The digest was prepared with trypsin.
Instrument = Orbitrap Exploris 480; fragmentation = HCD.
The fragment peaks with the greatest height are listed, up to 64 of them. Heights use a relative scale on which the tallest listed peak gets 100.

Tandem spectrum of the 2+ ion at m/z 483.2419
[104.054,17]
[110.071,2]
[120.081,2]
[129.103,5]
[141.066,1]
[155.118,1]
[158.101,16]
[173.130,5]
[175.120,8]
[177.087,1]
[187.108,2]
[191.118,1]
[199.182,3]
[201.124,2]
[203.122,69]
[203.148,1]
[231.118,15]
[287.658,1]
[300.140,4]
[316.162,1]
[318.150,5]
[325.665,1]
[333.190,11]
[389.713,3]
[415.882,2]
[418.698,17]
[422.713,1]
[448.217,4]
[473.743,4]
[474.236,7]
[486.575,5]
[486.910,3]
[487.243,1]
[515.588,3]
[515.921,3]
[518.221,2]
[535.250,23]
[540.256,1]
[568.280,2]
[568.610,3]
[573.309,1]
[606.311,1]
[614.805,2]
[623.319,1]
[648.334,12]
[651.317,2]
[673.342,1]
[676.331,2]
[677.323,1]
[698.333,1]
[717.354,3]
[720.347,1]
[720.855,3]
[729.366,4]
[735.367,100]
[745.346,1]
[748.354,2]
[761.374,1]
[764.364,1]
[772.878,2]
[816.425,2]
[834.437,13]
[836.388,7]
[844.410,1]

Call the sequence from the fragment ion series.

Taking the precursor at m/z 483.2419 with its charge of 2+, we get a neutral mass of 964.469 Da.

Starting from water plus a proton (19.018), the y series reads from the C-terminus:
y1 175.120: +156.102 = R
y3 333.190: +158.070 = a gap consistent with A + S, or G + T
y4 448.217: +115.027 = D
y5 535.250: +87.033 = S
y6 648.334: +113.084 = L/I
y7 735.367: +87.033 = S
y8 834.437: +99.070 = V
MH+ exceeds the last y ion by 131.04, corresponding to M

Starting from a proton (1.007), the b series reads from the N-terminus:
b2 231.118: +230.111 = a gap consistent with M + V
b3 318.150: +87.032 = S

Result: MVSLSD{158.070}R, incomplete where a mass is shown. Mass does not tell L from I, so L stands for either.

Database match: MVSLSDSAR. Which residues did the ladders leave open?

SA accounts for the 158.070 gap (calc. 158.069).
Its calculated mass is 964.465 Da, and the precursor gives 964.469.

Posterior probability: 99%
Assignments: imm. M (104.054); internal-SL-CO (173.130); y1 (175.120); internal-VS (187.108); internal-SL (201.124); a2 (203.122); b2 (231.118); b3-H2O (300.140); y3-NH3 (316.162); b3 (318.150); y3 (333.190); y4 (448.217); p-H2O(2+) (474.236); y5-NH3 (518.221); y5 (535.250); y6 (648.334); y7-H2O (717.354); y7 (735.367); y8-H2O (816.425); y8 (834.437)